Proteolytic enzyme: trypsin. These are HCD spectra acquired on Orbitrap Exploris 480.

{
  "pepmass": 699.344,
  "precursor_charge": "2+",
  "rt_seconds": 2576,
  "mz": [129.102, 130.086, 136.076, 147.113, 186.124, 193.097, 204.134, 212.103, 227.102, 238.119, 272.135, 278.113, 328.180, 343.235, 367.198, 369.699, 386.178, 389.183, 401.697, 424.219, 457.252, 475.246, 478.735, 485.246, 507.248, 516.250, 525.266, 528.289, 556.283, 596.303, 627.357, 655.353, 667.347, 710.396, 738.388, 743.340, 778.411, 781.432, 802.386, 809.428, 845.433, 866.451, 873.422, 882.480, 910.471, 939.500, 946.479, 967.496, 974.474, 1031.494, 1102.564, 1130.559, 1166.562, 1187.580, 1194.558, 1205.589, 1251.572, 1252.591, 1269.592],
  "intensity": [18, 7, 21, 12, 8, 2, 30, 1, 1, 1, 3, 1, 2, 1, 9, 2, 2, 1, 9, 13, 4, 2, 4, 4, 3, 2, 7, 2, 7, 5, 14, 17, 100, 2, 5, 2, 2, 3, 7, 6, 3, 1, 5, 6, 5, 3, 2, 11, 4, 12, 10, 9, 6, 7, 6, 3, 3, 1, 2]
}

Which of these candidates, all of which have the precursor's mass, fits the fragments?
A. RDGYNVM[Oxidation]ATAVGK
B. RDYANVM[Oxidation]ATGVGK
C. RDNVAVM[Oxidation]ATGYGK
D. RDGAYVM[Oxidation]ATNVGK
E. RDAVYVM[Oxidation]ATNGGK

Candidate C.

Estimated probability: 99%
Fragment matches: 129.102 -> y1-H2O, 130.086 -> y1-NH3, 136.076 -> imm Y, 147.113 -> y1, 186.124 -> y2-H2O, 204.134 -> y2, 272.135 -> b2, 278.113 -> int GYG, 328.180 -> b6^2, 367.198 -> y3, 386.178 -> b3, 389.183 -> int AVM[Oxidation]A, 401.697 -> b7^2, 424.219 -> y4, 457.252 -> a4, 478.735 -> b9-H2O^2, 485.246 -> b4, 516.250 -> b10^2, 525.266 -> y5, 528.289 -> a5, 556.283 -> b5, 596.303 -> y6, 627.357 -> a6, 655.353 -> b6, 667.347 -> p-CH4SO^2, 738.388 -> b7-CH4SO, 743.340 -> y7, 778.411 -> y8-CH4SO, 802.386 -> b7, 809.428 -> b8-CH4SO, 845.433 -> a8, 873.422 -> b8, 910.471 -> b9-CH4SO, 946.479 -> a9, 967.496 -> b10-CH4SO, 974.474 -> b9, 1031.494 -> b10, 1130.559 -> b11-CH4SO, 1166.562 -> a11, 1187.580 -> b12-CH4SO, 1194.558 -> b11, 1251.572 -> b12